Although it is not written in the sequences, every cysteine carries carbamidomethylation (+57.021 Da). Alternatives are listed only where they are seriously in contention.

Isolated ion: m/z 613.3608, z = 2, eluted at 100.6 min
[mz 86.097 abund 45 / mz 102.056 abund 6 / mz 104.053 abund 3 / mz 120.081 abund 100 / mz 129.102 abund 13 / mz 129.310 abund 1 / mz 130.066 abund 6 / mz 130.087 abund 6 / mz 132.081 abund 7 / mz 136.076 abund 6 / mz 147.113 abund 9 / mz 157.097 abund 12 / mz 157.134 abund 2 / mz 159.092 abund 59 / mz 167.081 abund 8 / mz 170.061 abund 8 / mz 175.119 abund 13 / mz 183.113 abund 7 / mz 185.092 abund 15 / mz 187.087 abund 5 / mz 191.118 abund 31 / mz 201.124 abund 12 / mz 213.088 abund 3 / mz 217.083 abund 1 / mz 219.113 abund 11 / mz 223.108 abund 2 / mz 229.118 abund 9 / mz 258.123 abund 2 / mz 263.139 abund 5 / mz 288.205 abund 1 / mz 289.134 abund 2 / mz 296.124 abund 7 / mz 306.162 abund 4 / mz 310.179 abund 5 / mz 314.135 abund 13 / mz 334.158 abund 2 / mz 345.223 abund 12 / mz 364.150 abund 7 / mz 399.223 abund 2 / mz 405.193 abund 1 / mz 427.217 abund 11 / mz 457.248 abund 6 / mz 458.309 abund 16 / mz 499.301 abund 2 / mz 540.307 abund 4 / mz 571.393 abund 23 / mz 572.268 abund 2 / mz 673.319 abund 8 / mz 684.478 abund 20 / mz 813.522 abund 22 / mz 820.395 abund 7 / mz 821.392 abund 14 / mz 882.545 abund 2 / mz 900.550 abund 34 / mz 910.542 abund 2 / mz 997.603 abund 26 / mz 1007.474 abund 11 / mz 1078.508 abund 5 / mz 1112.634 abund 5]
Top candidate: IDPSEIILGLR (confidence 99%)
Mods: none
Precursor error: -0.6 ppm
Share of listed intensity explained: 41%
Bonds covered: 10 of 10
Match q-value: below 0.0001
Fragment annotation:
86.097,imm L/I
102.056,imm E
175.119,y1
201.124,a2
229.118,b2
288.205,y2
296.124,int PSE-H2O
314.135,int PSE
345.223,y3
427.217,int PSEI
458.309,y4
499.301,y9++
571.393,y5
684.478,y6
813.522,y7
882.545,y8-H2O
900.550,y8
997.603,y9
1112.634,y10
Probably co-isolated: FAWFTDFYK (2+), giving y1 147.113, b2 219.113, y2 310.179, b3 405.193, y3 457.248, y4 572.268, y5 673.319

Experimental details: The origin of the sample is Microbacterium sp. The study examines the proteome of Microbacterium sp. HG3 exposed to 10 µM uranyl nitrate compared with unexposed control cultures. Samples were taken 30 min, 4 h and 24 h after exposure, and spectra were searched against a protein database derived from the strain's complete genome. The sample: strain: HG3. enzyme=trypsin. Instrument = Q Exactive HF.